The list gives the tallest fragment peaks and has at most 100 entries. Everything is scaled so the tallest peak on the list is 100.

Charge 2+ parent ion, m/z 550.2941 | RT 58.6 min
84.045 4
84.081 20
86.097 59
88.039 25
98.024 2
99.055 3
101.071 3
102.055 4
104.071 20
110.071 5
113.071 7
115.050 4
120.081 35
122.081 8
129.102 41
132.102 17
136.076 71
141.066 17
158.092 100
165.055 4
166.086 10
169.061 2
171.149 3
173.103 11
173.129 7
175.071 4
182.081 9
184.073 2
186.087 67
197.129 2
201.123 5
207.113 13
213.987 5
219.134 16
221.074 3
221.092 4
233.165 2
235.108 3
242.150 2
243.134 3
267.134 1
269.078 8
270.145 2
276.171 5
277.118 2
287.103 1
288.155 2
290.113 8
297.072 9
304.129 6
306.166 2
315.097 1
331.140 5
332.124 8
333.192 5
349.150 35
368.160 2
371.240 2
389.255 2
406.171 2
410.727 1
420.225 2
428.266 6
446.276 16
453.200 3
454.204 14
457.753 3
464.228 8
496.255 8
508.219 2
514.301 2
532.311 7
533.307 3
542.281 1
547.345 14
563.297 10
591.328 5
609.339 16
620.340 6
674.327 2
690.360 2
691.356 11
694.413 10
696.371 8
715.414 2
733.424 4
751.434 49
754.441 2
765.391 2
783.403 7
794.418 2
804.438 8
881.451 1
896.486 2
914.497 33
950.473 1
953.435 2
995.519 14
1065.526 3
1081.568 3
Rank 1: NAYGFKISSL
Estimated probability: 99%
Modified residues: none
Elemental formula: C51H78N12O15
Theoretical neutral mass: 1098.5710 Da
Precursor mass error: +2.4 ppm
Intensity explained: 61%
Bonds covered: 7 of 9
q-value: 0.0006
Species: Homo sapiens
Neutral mass: 1098.574 Da
Stretches of unproven order: N1-A2, K6-I7
Fragment assignments:
84.08: Imm-K-NH3
86.10: Imm-L/I
120.08: Imm-F
132.10: y1
136.08: Imm-Y
158.09: a2
169.06: b2-NH3
175.07: int. SS
186.09: b2
201.12: y2-H2O
207.11: int. AY-CO
219.13: y2
221.09: int. YG
235.11: int. AY
276.17: int. FK
288.16: y3-H2O
306.17: y3
331.14: b3-H2O
332.12: b3-NH3
333.19: int. GFK
349.15: b3
368.16: int. YGF
389.26: int. FKI
406.17: b4
446.28: int. GFKI
457.75: y8++
496.26: int. YGFK
547.35: y5
694.41: y6
733.42: y7-H2O
751.43: y7
794.42: b7
881.45: b8
896.49: y8-H2O
914.50: y8
950.47: b9-H2O

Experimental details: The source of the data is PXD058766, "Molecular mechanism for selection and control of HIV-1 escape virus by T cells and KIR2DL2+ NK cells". Organisms in this study: Homo sapiens and Human immunodeficiency virus 1. Sample details: strain: CD4.221-C*12:02; material: B lymphoblastoid cells; treatment: HIV-1 NL4-3 PolV472A infection; genotype: virus Pol V472A mutant; time: 3 days post infection; extract: HLA class I peptides (W6/32 immunoprecipitation); fraction: odd fraction pool. Digestion enzyme: none used. Which instrument? Q Exactive HF.